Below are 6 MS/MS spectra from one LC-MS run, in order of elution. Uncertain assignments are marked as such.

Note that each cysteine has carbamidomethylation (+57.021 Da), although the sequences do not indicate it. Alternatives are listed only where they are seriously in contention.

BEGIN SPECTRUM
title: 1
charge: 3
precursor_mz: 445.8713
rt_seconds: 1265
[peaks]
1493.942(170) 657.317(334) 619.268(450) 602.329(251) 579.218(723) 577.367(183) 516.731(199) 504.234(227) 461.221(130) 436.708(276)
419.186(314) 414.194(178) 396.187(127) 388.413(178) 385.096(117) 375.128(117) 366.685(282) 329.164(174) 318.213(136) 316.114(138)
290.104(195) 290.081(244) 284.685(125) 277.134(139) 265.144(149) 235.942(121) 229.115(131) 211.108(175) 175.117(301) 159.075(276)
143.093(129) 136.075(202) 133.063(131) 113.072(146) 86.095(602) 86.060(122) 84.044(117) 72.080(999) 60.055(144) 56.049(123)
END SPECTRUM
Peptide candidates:
1. ERIEEVCEDR selected as M+1, probability 0.50
2. something unlisted, probability 0.50
Matched peaks: 72.080 (Imm-V); 84.044 (Imm-E-H2O); 86.095 (Imm-L/I); 175.117 (y1); 329.164 (b5²⁺); 419.186 (y3); 579.218 (y4); 657.317 (b5)

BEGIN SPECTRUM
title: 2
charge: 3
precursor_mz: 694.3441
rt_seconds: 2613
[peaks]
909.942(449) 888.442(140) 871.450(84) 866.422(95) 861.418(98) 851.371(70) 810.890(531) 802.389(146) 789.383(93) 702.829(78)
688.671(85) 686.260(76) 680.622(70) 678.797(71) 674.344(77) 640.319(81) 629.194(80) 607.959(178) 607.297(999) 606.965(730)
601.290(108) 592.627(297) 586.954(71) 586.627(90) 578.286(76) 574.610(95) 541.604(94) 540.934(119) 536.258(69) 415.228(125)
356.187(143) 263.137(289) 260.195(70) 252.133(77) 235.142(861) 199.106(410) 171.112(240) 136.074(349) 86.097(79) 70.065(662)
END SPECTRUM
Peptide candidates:
1. YVPTPK[+43.0058]SPHCVEVEPNGK, probability 0.35
2. something unlisted, probability 0.65
Matched peaks: 70.065 (Imm-P); 136.074 (Imm-Y); 171.112 (internal PT-CO); 199.106 (internal PT); 235.142 (a2); 263.137 (b2); 415.228 (y4); 574.610 (y15³⁺); 606.965 (y16³⁺); 607.297 (y16³⁺+i); 688.671 (parent-NH3³⁺); 810.890 (y14²⁺); 861.418 (y15²⁺); 871.450 (y8); 909.942 (y16²⁺)

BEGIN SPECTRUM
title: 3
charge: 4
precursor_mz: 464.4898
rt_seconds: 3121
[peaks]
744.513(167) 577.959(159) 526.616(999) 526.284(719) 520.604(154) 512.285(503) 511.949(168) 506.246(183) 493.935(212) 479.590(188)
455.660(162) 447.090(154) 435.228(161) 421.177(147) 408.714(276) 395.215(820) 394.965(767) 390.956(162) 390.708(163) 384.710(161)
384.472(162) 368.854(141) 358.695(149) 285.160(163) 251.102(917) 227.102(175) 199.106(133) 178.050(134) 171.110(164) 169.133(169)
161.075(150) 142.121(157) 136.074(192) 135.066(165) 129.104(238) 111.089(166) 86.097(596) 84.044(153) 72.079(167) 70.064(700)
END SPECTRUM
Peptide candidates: not identified

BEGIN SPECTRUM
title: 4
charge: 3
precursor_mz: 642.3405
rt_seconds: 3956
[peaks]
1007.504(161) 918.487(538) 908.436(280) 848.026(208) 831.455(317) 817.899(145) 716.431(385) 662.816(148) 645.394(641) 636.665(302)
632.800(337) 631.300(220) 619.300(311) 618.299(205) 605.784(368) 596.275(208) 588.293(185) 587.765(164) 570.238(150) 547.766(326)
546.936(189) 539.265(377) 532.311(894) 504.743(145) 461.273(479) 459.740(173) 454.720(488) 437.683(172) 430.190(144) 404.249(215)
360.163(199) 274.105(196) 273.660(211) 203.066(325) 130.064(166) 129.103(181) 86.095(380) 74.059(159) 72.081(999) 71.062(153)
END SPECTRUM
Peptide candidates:
1. K[+43.0058]QWHDLGVSDALAGTGVK, probability 0.80
2. something unlisted, probability 0.20
Matched peaks: 72.081 (Imm-V); 74.059 (y1²⁺); 86.095 (Imm-L/I); 129.103 (y1-H2O); 203.066 (internal SD); 274.105 (internal SDA); 404.249 (y4); 454.720 (b7²⁺); 459.740 (y10²⁺); 461.273 (y5); 532.311 (y6); 539.265 (b9-NH3²⁺); 547.766 (b9²⁺); 596.275 (b10-H2O²⁺); 636.665 (parent-NH3³⁺); 645.394 (y7); 716.431 (y8); 831.455 (y9); 908.436 (b7); 918.487 (y10); 1007.504 (b8)

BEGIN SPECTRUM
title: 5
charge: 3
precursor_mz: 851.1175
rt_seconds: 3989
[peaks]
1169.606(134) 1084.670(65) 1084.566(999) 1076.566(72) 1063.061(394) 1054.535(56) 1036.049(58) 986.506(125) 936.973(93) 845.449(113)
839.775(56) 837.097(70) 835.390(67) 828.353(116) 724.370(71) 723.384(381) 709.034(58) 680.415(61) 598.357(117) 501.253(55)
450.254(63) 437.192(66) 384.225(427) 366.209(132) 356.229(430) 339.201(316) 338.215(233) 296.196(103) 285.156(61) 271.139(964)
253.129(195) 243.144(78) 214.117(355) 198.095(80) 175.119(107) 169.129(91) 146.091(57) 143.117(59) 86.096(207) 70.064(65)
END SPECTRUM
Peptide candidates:
1. VNGIPVVDGTK[+43.0058]ESSLNKGDNPIVR, probability 0.25
2. something unlisted, probability 0.75
Matched peaks: 70.064 (Imm-P); 86.096 (Imm-L/I); 175.119 (y1); 214.117 (b2); 243.144 (a3); 253.129 (b3-H2O); 271.139 (b3); 285.156 (internal NGI); 296.196 (internal PVV); 356.229 (a4); 366.209 (b4-H2O); 384.225 (b4); 598.357 (y5); 845.449 (parent-NH3³⁺); 936.973 (y17²⁺); 986.506 (y18²⁺); 1036.049 (y19²⁺); 1084.566 (y20²⁺); 1169.606 (y22²⁺)

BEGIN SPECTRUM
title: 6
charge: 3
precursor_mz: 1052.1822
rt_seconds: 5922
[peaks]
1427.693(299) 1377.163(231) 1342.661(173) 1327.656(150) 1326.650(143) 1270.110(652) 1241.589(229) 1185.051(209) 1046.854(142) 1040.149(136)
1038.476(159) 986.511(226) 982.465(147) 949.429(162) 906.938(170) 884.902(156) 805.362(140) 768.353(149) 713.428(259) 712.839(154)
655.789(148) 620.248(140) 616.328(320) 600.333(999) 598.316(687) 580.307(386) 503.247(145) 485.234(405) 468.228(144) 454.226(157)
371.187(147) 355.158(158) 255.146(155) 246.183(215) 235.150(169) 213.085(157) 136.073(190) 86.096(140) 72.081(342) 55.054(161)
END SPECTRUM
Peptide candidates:
1. GGSVTTLGLEEDGIAAVYGNELGSEIPQEVK with a sodium ion in place of a proton (+21.982 Da); the site is not settled, probability 0.40
2. something unlisted, probability 0.60
Matched peaks: 72.081 (Imm-V); 86.096 (Imm-L/I); 136.073 (Imm-Y); 246.183 (y2); 355.158 (internal PQE); 454.226 (internal PQEV); 485.234 (b6-H2O); 503.247 (b6); 598.316 (b7-H2O); 600.333 (y5); 616.328 (b7); 713.428 (y6); 986.511 (y9); 1185.051 (y22²⁺); 1241.589 (y23²⁺); 1270.110 (y24²⁺); 1326.650 (y25²⁺); 1342.661 (y12); 1377.163 (y26²⁺); 1427.693 (y27²⁺)

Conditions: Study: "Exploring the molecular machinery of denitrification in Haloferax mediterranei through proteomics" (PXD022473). The sample was prepared from Haloferax mediterranei ATCC 33500. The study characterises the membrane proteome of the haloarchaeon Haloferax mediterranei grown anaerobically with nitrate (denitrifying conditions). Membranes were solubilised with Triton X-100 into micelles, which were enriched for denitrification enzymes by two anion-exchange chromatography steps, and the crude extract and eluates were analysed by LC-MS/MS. The sample: strain: R-4 (ATCC 33500); material: membrane fraction (detergent micelles); genotype: wild type; treatment: anaerobic with 50 mM nitrate (denitrifying); time: 6 days anaerobic incubation; medium: 20% salt water with 0.5% yeast extract; extract: Triton X-100 solubilised membrane proteins; method: reversed-phase peptide LC, positive ESI QTOF, Auto MS/MS. The enzyme used for digestion was trypsin. Peptide fragmentation: CID.